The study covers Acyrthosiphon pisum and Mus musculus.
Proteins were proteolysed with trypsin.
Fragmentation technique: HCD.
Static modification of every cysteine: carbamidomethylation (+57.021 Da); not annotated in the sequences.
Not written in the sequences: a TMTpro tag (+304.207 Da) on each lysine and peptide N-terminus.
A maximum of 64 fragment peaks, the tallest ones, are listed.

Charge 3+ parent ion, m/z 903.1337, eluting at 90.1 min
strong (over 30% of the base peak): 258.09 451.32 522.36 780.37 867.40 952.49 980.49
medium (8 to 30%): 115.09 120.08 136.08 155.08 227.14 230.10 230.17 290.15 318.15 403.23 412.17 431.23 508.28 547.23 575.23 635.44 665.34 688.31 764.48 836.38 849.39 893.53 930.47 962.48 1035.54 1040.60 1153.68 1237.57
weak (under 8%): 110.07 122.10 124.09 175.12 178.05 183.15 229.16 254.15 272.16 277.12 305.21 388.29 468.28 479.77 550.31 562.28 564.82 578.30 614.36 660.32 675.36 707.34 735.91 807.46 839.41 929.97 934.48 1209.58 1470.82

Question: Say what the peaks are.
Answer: 451.32 = y1+; 522.36 = y2+; 635.44 = y3+; 764.48 = y4+; 893.53 = y5+; 1040.60 = y6+; 1153.68 = y7+; 1470.82 = y10+; 735.91 = y10++; 665.34 = b4+; 780.37 = b5+; 867.40 = b6+; 980.49 = b7+; 1237.57 = b9+; 849.39 = b6-H2O+; 962.48 = b7-H2O+; 839.41 = a6+; 952.49 = a7+; 1209.58 = a9+; 155.08 = internal PG; 230.10 = internal PC-CO; 258.09 = internal PC; 277.12 = internal FE; 318.15 = internal PGY; 412.17 = internal PCPG; 431.23 = internal PGYL; 575.23 = internal PCPGY; 578.30 = internal PGYLF; 688.31 = internal PCPGYL; 707.34 = internal PGYLFE; 120.08 = Imm-F; 136.08 = Imm-Y; 305.21 = tag ion

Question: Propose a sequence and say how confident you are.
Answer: GTSDDSIPCPGYLFEEIAK
Conf.: near certain, 99%

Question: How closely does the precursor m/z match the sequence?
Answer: A theoretical m/z of 903.1309 puts the error at +3.1 ppm.

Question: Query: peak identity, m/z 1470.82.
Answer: You are looking at y10+ at m/z 1470.82, which corresponds to the last 10 residues (PGYLFEEIAK), charge 1+.